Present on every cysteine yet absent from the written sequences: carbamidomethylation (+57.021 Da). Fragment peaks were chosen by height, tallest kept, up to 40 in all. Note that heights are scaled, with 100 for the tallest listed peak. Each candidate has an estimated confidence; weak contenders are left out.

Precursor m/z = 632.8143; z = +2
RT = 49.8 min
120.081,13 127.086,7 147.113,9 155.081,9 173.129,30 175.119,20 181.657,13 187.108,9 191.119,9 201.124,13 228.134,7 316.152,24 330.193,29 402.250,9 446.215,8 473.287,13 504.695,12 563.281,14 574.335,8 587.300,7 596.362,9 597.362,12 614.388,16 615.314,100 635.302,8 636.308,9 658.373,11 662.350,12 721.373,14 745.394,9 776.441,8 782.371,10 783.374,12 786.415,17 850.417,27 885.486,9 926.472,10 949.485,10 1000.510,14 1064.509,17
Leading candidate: SLDVEM(ox)TAVQR
Match confidence: 99%
Alternatives: none
Precursor mass error: +0.9 ppm | Explained intensity: 38% | Backbone bonds with an ion: 8 of 10 | Organism: Mycobacterium tuberculosis | Neutral mass: 1263.614 Da | Stretches of unproven order: S1-L2, V9-Q10
Peak annotations: y1 (175.119), y3 (402.250), y4 (473.287), y5 (574.335), y6 (721.373), y7 (850.417), y8 (949.485), y9 (1064.509), b2 (201.124), b3 (316.152), y7-64 (786.415), y8-64 (885.486), y9-64 (1000.510), a2 (173.129)

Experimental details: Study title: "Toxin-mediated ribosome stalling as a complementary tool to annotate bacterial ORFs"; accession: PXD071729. Species of origin: Mycobacterium tuberculosis H37Rv. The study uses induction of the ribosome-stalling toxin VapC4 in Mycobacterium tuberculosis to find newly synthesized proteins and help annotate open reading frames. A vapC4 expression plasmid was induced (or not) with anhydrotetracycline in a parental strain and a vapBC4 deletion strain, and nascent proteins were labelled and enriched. Peptides were produced with trypsin as the protease. The spectra were recorded on Orbitrap Eclipse.